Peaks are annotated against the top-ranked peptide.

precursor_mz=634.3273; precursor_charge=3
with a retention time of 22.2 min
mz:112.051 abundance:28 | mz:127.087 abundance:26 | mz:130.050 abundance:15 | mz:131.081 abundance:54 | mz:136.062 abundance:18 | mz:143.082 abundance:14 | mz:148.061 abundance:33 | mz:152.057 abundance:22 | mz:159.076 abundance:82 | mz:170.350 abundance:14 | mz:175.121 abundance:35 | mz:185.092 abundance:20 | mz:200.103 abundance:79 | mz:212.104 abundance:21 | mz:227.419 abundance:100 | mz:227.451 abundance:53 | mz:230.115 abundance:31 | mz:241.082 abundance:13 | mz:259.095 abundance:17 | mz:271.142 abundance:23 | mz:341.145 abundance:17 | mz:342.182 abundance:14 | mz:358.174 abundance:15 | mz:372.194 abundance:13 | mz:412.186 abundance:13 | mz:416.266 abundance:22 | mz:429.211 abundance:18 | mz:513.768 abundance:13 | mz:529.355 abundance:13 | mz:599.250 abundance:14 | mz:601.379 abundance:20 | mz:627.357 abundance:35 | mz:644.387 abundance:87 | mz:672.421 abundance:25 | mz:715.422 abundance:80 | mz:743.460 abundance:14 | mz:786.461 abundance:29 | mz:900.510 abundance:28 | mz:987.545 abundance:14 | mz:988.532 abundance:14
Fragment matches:
| m/z | ion |
|---|---|
| 175.12 | y1 +R |
| 416.27 | y3 +QL |
| 644.39 | y5 +GK[Carbamyl] |
| 715.42 | y6 +A |
| 786.46 | y7 +A |
| 900.51 | y8 +N |
| 987.55 | y9 +S |
| 159.08 | b2 +SA |
| 230.12 | b3 +A |
| 358.17 | b4 +Q |
| 429.21 | b5 +A |
| 627.36 | y5-NH3 |
| 212.10 | b3-H2O |
| 341.15 | b4-NH3 |
| 412.19 | b5-NH3 |
| 131.08 | a2 |
| 143.08 | int AA |
| 200.10 | int AQ |
| 271.14 | int AAQ |
Best hit: SAAQAAAQTNSNAAGK[Carbamyl]QLR (confidence 90%)
Modified residues: carbamylation on K16
Monoisotopic mass: 1899.9511 Da
Bonds covered: 11 of 18
Measured neutral mass: 1899.960 Da
Stretches of unproven order: S1-A2, A6-N10, G15-K16, Q17-L18

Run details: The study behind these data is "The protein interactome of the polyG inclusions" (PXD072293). Sample species: Homo sapiens. Recorded for this sample: strain: HEK293T; material: cells; genotype: nuclear polyG-EGFP overexpression; treatment: transfection with polyG-EGFP plasmid; time: 48 hours post transfection; extract: purified sarcosyl-insoluble inclusion fraction. The digestion used trypsin. For these measurements the instrument was timsTOF Pro and fragmentation was done by HCD.